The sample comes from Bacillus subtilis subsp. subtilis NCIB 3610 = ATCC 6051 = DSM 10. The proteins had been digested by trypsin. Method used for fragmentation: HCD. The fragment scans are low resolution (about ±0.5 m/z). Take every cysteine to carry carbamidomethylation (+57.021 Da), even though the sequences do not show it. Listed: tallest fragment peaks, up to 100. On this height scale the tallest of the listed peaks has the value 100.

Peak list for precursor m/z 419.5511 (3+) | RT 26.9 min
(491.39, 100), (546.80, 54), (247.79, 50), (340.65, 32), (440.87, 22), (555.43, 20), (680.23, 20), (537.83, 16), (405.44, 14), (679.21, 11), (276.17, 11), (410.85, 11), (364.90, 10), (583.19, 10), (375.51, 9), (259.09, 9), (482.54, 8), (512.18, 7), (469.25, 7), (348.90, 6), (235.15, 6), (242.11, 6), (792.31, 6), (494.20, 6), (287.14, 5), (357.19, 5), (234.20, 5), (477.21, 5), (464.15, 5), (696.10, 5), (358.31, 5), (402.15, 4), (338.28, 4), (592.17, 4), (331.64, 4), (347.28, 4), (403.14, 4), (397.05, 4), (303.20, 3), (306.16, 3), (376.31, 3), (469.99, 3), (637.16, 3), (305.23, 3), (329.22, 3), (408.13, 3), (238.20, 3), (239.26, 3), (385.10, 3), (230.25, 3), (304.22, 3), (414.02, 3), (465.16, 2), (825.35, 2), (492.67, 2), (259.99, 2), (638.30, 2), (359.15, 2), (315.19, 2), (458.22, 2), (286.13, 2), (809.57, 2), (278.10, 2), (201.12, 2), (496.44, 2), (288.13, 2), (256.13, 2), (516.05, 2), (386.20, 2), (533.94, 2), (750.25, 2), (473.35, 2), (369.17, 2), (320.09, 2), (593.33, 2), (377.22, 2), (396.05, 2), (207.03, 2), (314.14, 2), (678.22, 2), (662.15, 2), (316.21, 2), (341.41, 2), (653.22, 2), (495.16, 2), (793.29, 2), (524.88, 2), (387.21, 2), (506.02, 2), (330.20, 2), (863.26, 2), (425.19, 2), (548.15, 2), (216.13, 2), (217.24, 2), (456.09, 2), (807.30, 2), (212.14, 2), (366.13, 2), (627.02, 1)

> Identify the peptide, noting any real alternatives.
FQTALSDYRR
Est. probability: 0.99

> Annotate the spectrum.
y3^2+ 247.79, b2-17 259.09, b2 276.17, y6^2+ 405.44, y7^2+ 440.87, y8^2+ 491.39, y3 494.20, y3 iso1 495.16, y9^2+ 555.43, y6 809.57

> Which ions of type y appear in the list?
y3, y6, y7, y8 and y9.

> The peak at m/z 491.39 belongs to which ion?
What appears at m/z 491.39 is y8^2+, namely the last 8 residues (TALSDYRR), charge 2+.

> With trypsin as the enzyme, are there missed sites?
Missed cleavages: 1; C-terminal to R9.